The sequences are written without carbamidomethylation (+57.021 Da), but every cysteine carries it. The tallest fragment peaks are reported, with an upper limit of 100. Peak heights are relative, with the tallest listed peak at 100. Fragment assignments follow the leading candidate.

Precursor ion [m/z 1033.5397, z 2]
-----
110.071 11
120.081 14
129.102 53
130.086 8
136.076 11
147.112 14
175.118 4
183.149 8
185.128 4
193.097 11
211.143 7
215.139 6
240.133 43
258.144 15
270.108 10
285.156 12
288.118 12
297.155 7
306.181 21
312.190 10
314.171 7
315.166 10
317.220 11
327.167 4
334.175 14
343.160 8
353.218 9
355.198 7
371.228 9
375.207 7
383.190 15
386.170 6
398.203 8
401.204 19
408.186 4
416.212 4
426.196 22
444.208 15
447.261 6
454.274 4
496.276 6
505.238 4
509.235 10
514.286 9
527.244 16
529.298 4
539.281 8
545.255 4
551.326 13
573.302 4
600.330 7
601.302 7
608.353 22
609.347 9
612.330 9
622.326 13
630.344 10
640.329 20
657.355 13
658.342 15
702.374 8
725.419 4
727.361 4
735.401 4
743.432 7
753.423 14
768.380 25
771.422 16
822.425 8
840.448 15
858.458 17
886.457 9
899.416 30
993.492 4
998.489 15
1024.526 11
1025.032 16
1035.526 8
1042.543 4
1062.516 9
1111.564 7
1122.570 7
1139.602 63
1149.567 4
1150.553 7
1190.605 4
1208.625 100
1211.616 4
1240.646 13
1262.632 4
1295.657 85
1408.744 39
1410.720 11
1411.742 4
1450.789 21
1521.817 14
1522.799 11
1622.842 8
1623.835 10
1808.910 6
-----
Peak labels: {"y1+ +K": 147.11, "y3+ +GL": 317.22, "y4+ +H": 454.27, "y5+ +P": 551.33, "y6+ +G": 608.35, "y7+ +C": 768.38, "y8+ +M": 899.42, "y9+ +V": 998.49, "y10+ +L": 1111.56, "y11+ +P": 1208.63, "y12+ +S": 1295.66, "y13+ +L": 1408.74, "y14+ +L": 1521.82, "y17+ +GET": 1808.91, "b2+ +EK": 258.14, "b3+ +G": 315.17, "b4+ +E": 444.21, "b5+ +T": 545.26, "b6+ +L": 658.34, "b7+ +L": 771.42, "b8+ +S": 858.46, "y1-H2O+": 129.10, "y1-NH3+": 130.09, "b2-H2O+": 240.13, "b3-H2O+": 297.16, "b4-H2O+": 426.20, "b5-H2O+": 527.24, "b6-H2O+": 640.33, "b7-H2O+": 753.42, "b8-H2O+": 840.45, "a4+": 416.21, "a6+": 630.34, "a7+": 743.43, "parent-H2O++": 1024.53, "parent-NH3++": 1025.03, "int. PL-CO": 183.15, "int. PL": 211.14, "int. TL": 215.14, "int. GET-H2O": 270.11, "int. GET": 288.12, "int. GETL": 401.20, "Imm-H": 110.07}
Rank 1: EKGETLLSPLVMCGPHGLK (confidence 99%)
Mods: only the fixed ones | Chemical formula: C90H152N24O27S2 | Monoisotopic mass: 2065.0700 Da | Share of listed intensity explained: 60% | Bonds covered: 16 of 18 | From protein: Tight junction protein 1 (TJP1, Q07157) | Location: 1688-1706 | Species: Homo sapiens | Measured neutral mass: 2065.065 Da | Order not fixed by the main ion series: E1-K2, G17-L18

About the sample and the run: The sample is from Homo sapiens. Sample details: run type: fraction series; strain: HCCLM3; material: cells; health: hepatocellular carcinoma; method: Q Exactive, data-dependent LC-MS/MS. The data were collected using HCD fragmentation.